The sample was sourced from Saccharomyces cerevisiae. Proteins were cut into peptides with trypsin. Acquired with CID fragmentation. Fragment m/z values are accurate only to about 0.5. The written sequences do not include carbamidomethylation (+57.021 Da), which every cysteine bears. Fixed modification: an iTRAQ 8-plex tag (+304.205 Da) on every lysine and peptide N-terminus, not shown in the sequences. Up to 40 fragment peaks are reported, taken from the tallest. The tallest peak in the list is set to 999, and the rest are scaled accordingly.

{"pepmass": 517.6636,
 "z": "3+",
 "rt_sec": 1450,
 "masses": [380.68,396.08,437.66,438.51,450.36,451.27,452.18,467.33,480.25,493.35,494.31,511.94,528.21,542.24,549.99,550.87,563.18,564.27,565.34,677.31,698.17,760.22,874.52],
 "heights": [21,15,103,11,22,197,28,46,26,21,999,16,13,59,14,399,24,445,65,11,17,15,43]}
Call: ALEAANIIK (secure)
Modifications: only the fixed ones
Formula: C56[13C]14H123N17[15N]2O19
Theoretical neutral mass: 1549.9653 Da
Precursor error: +2.4 ppm
Share of listed intensity explained: 90%
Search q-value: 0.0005
Protein's organism: Saccharomyces cerevisiae
Precursor neutral mass: 1549.969 Da
Peaks accounted for: y1+ 451.27, y2+ 564.27, y6++ 467.33, b5++ 380.68, b6+ 874.52, b6++ 437.66, b7++ 494.31, b8++ 550.87, y1+ M+1 452.18, y2+ M+1 565.34